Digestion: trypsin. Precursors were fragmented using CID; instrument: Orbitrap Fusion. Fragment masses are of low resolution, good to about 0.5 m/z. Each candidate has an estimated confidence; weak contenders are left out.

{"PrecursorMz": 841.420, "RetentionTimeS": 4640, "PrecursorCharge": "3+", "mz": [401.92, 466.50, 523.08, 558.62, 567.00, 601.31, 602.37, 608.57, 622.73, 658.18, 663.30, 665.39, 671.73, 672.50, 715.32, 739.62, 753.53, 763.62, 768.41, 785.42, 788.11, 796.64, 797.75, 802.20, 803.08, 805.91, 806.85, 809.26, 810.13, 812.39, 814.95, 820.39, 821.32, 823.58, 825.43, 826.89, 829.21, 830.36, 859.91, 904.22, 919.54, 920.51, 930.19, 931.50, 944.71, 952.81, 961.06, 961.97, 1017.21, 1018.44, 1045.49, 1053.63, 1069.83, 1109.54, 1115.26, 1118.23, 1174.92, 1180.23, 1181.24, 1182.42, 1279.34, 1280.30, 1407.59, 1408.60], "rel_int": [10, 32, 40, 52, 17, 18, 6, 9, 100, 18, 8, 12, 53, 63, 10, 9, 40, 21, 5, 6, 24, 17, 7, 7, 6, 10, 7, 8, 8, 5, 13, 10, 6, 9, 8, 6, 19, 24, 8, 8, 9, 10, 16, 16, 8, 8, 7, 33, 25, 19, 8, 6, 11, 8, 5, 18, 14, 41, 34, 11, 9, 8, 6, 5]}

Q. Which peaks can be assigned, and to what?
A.
| m/z | ion |
|---|---|
| 622.73 | b9²⁺ |
| 671.73 | b10²⁺ |
| 558.62 | b8²⁺ |
| 1180.23 | y10 |
| 523.08 | b7²⁺ |
| 753.53 | b11²⁺ |
| 1181.24 | y10+i |
| 466.50 | b6²⁺ |
| 1017.21 | y9 |
| 829.21 | y7 |
| 1118.23 | b18²⁺ |
| 601.31 | y5 |
| 796.64 | b12²⁺ or y14²⁺ |
| 930.19 | y8 |
| 1174.92 | b19²⁺ |
| 715.32 | y6 |
| 1279.34 | y11 |
| 739.62 | y13²⁺ |
| 904.22 | b14²⁺ |
| 1280.30 | y11+i |
| 802.20 | b5 |
| 602.37 | y5+i |
| 1053.63 | b17²⁺ |
| 1407.59 | y12 |
| 1408.60 | y12+i |
| 1115.26 | b8 |

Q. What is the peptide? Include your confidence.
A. {"[TMT6plex]-SNAYHELAQVYSTNNPSELR": "99%"}

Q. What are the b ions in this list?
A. b5, b6, b7, b8, b9, b10, b11, b14, b17, b18 and b19.

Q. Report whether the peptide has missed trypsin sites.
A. It has none.

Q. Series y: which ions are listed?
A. y5, y6, y7, y8, y9, y10, y11, y12 and y13.